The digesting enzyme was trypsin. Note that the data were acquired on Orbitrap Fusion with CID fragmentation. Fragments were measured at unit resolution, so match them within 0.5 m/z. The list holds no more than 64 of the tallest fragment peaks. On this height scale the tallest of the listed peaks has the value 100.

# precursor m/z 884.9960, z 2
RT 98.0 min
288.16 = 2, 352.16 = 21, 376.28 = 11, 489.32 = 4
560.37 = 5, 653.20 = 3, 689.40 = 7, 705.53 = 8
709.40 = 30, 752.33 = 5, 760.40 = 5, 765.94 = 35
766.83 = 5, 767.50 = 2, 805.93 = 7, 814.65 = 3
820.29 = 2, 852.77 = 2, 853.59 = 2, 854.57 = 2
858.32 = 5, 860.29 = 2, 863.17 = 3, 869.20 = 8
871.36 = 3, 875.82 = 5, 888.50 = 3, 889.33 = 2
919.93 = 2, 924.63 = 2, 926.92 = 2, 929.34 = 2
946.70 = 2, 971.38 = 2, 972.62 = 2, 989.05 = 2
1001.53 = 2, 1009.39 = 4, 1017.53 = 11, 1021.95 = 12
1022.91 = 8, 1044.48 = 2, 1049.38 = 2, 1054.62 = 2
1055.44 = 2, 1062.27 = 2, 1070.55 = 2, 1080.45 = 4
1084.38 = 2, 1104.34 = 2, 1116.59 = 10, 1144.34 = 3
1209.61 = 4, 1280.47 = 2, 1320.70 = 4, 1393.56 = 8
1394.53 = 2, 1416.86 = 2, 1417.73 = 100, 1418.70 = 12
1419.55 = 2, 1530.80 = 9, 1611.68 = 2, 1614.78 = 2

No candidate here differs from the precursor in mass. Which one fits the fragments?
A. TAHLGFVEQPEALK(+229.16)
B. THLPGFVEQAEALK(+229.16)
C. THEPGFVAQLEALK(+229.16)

Answer: B, THLPGFVEQAEALK(+229.16). In terms of matched b and y ions, the counts are 8 for A, 21 for B and 12 for C.

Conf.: 99%
Explained peaks: 352.16 = b3; 376.28 = y1; 489.32 = y2; 560.37 = y3; 653.20 = b6; 689.40 = y4; 709.40 = y11^2; 752.33 = b7; 760.40 = y5; 765.94 = y12^2; 888.50 = y6; 889.33 = y6 13C; 1009.39 = b9; 1017.53 = y7; 1080.45 = b10; 1116.59 = y8; 1209.61 = b11; 1280.47 = b12; 1320.70 = y10; 1393.56 = b13; 1394.53 = b13 13C; 1417.73 = y11; 1418.70 = y11 13C; 1530.80 = y12